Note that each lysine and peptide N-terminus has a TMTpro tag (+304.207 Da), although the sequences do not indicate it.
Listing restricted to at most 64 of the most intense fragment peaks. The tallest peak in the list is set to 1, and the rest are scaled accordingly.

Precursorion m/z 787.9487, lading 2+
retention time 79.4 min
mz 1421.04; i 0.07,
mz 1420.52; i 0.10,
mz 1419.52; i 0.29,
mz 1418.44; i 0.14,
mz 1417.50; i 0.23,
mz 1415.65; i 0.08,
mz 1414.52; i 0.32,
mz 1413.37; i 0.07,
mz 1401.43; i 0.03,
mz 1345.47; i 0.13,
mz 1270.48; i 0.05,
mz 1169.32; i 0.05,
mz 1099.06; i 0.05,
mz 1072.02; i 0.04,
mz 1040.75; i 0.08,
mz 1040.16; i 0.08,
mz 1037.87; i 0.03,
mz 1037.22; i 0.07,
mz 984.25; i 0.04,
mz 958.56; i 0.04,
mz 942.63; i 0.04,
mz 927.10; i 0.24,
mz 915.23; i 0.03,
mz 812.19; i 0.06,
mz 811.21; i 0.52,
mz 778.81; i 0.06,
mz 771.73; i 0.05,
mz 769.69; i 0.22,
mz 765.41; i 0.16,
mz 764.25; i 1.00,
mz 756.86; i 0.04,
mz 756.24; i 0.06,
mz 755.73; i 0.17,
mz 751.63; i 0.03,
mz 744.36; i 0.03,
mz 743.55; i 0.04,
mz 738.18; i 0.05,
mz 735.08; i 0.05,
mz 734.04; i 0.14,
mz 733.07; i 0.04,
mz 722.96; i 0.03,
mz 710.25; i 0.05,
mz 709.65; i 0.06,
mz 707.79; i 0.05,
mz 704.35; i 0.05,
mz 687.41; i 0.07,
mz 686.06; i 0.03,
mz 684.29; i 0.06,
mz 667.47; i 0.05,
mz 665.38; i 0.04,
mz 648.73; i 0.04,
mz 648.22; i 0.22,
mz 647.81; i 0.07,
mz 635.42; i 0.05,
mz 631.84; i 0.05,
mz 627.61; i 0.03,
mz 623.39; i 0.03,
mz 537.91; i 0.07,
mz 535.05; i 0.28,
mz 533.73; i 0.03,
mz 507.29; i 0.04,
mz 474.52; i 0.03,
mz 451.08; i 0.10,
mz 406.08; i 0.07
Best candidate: TELYPESK
Reliability: high, 99%
PTMs: only the fixed ones; Molecular formula: C59[13C]14H117N11[15N]4O22; Precursor mass error: -1.3 ppm; Intensity explained: 42%; Bonds covered: 6 of 7; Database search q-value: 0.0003; Order not shown by the fragments: P5-E6
Annotation: 764.25 is y4, 811.21 is b4, 535.05 is b2, 927.10 is y5, 648.22 is b3, 765.41 is y4 isotope, 451.08 is y1, 1037.22 is b6, 406.08 is b1, 812.19 is b4 isotope, 1169.32 is y7

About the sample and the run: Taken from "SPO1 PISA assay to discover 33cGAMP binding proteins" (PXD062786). Organism of origin: Bacillus phage SPO1. Sample details: material: phage-infected cell lysate; extract: soluble protein after heat treatment (PISA); multiplexed conditions: buffer control, 3′3′-cGAMP 200 µM, 3′3′-cGG 200 µM; heat gradient 48–58 °C. Enzymatic digestion was performed using trypsin. Instrument: Orbitrap Eclipse; fragmentation: CID. The fragment scans are low resolution (about ±0.5 m/z).